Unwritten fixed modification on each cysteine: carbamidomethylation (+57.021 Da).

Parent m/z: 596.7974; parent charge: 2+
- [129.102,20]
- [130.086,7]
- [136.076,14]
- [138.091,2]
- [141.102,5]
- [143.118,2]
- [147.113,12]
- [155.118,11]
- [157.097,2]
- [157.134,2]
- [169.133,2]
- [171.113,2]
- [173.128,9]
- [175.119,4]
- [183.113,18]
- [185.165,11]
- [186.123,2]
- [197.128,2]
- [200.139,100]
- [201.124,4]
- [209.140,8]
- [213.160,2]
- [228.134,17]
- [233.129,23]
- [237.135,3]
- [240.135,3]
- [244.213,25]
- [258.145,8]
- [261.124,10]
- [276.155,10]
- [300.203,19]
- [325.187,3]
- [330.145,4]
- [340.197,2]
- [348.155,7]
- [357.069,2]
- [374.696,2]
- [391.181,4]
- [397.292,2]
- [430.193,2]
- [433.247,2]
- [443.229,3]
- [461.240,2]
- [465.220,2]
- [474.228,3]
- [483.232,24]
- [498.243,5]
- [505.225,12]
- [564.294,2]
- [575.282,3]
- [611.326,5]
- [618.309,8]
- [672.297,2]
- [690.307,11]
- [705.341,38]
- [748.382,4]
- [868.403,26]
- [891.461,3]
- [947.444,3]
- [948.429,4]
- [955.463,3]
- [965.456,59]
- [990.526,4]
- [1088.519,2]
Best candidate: NLPYSINDEK
ID confidence: 99%
Mods: none; Calculated monoisotopic mass: 1191.5772 Da; From protein: Enhancer binding protein 2 (EBP2), putative (EHI_056380, C4M6Y8); Order not fixed by the main ion series: N1-L2
What each peak is:
- [129.102,20] y(1)-18
- [130.086,7] y(1)-17
- [136.076,14] Y immonium
- [138.091,2] unassigned
- [141.102,5] unassigned
- [143.118,2] unassigned
- [147.113,12] y(1)
- [155.118,11] unassigned
- [157.097,2] unassigned
- [157.134,2] unassigned
- [169.133,2] unassigned
- [171.113,2] unassigned
- [173.128,9] SI-28 internal
- [175.119,4] unassigned
- [183.113,18] SI-18 internal
- [185.165,11] unassigned
- [186.123,2] unassigned
- [197.128,2] unassigned
- [200.139,100] a(2)
- [201.124,4] SI internal
- [209.140,8] unassigned
- [213.160,2] unassigned
- [228.134,17] b(2)
- [233.129,23] PY-28 internal
- [237.135,3] unassigned
- [240.135,3] unassigned
- [244.213,25] unassigned
- [258.145,8] y(2)-18
- [261.124,10] PY internal
- [276.155,10] y(2)
- [300.203,19] unassigned
- [325.187,3] b(3)
- [330.145,4] PYS-18 internal
- [340.197,2] unassigned
- [348.155,7] PYS internal
- [357.069,2] unassigned
- [374.696,2] unassigned
- [391.181,4] y(3)
- [397.292,2] unassigned
- [430.193,2] SIND internal
- [433.247,2] unassigned
- [443.229,3] unassigned
- [461.240,2] LPYS internal
- [465.220,2] unassigned
- [474.228,3] y(8)-18^2
- [483.232,24] y(8)^2
- [498.243,5] unassigned
- [505.225,12] y(4)
- [564.294,2] unassigned
- [575.282,3] b(5)
- [611.326,5] unassigned
- [618.309,8] y(5)
- [672.297,2] unassigned
- [690.307,11] PYSIND internal
- [705.341,38] y(6)
- [748.382,4] unassigned
- [868.403,26] y(7)
- [891.461,3] unassigned
- [947.444,3] y(8)-18
- [948.429,4] y(8)-17
- [955.463,3] unassigned
- [965.456,59] y(8)
- [990.526,4] unassigned
- [1088.519,2] unassigned

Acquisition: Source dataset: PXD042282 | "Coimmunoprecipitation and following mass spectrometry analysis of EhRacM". Sample origin: Entamoeba histolytica HM-1:IMSS. Experimental condition: strain: HM-1:IMSS; material: trophozoites; genotype: HA-EhRacM overexpression; treatment: DSP crosslinking; medium: BIS medium; extract: anti-HA co-immunoprecipitation eluate. Proteins were subjected to digestion with trypsin. Acquired on Orbitrap Fusion Lumos.